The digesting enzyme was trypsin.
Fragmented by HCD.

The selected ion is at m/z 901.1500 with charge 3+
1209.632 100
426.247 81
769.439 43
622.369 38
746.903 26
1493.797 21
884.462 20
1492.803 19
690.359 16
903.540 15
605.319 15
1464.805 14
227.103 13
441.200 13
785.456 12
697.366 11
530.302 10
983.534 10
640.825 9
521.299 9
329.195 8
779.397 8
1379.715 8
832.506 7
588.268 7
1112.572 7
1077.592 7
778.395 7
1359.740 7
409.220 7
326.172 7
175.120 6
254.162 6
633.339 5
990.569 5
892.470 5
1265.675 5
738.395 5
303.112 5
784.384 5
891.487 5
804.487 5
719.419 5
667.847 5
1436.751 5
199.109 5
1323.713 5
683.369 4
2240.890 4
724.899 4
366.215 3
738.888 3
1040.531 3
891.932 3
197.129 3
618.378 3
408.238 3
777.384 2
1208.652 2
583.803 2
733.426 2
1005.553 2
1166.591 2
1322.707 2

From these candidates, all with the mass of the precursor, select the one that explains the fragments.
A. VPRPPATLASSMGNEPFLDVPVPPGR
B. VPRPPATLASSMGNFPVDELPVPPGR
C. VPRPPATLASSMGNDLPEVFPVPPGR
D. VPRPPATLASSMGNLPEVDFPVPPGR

D, sequence VPRPPATLASSMGNLPEVDFPVPPGR.

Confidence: high
Identified fragments:
1209.63 → y11
426.25 → y4
769.44 → y7
622.37 → y6
746.90 → b15^2
1493.80 → y14
884.46 → y8
1492.80 → b15
690.36 → b14^2
903.54 → b9
605.32 → y11^2
1464.81 → a15
227.10 → int. PE
441.20 → int. PEVD
530.30 → b5-NH3
983.53 → y9
329.20 → y3
1379.72 → b14
832.51 → b8
588.27 → int. PEVDF
1112.57 → y10
1077.59 → b11
409.22 → y4-NH3
326.17 → int. PEV
175.12 → y1
254.16 → int. PR
633.34 → b13^2
990.57 → b10
1265.68 → b13
738.40 → b15-NH3^2
303.11 → int. MGN
719.42 → b7
1436.75 → y13
199.11 → int. PE-CO
738.89 → y14-NH3^2
1040.53 → b20^2
197.13 → b2
618.38 → b6
408.24 → b8-NH3^2
1208.65 → b12
1166.59 → y23-NH3^2
1322.71 → y12